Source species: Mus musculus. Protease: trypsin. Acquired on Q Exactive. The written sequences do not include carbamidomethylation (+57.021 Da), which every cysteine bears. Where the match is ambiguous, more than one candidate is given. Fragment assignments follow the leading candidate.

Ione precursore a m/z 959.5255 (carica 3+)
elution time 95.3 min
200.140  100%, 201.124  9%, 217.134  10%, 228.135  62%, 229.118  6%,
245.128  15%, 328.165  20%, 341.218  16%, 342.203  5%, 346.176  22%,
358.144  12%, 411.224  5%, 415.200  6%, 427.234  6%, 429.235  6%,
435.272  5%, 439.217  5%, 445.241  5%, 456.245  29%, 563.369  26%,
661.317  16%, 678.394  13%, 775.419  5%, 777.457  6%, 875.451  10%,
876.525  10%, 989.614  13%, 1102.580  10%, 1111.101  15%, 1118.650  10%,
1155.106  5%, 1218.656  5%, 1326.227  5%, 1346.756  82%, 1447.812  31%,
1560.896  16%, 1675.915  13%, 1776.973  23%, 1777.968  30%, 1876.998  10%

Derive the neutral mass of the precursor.
Subtract 1.00728 from the m/z and multiply the result by 3: 2875.555 Da.

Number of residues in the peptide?
Peptide length = 25 residues.

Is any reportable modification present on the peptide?
None to report.

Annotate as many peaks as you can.
a2 200.140 | internal LS 201.124 | y3-NH3++ 217.134 | b2 228.135 | internal LD 229.118 | internal PF 245.128 | internal PFT-H2O 328.165 | b3 341.218 | internal ILD 342.203 | internal PFT 346.176 | internal PME 358.144 | internal LDLS 429.235 | b4-NH3 439.217 | internal LSPF 445.241 | b4 456.245 | y4 563.369 | internal PFTVTD 661.317 | y5 678.394 | y6 777.457 | y7 876.525 | y8 989.614 | y19-NH3++ 1102.580 | y19++ 1111.101 | y9 1118.650 | y11 1346.756 | y12 1447.812 | y13 1560.896 | y14 1675.915 | y15 1776.973 | y15 M+1 1777.968

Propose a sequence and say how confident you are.
NILDLSPFTVTDLTPMEIVVDIFRK
Reliability: 0.99

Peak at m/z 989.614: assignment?
The peak at m/z 989.614 is assigned to y8, which represents the last 8 residues (IVVDIFRK), charge 1+.

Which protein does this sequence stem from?
H(+)/Cl(-) exchange transporter 5 (Clcn5, Q9WVD4), residues 751 to 775.

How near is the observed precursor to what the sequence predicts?
Theoretical m/z = 959.5208, thus error = +4.9 ppm.

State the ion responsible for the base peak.
m/z 200.140 is assigned as a2, that is, the first 2 residues (NI), charge 1+, minus CO.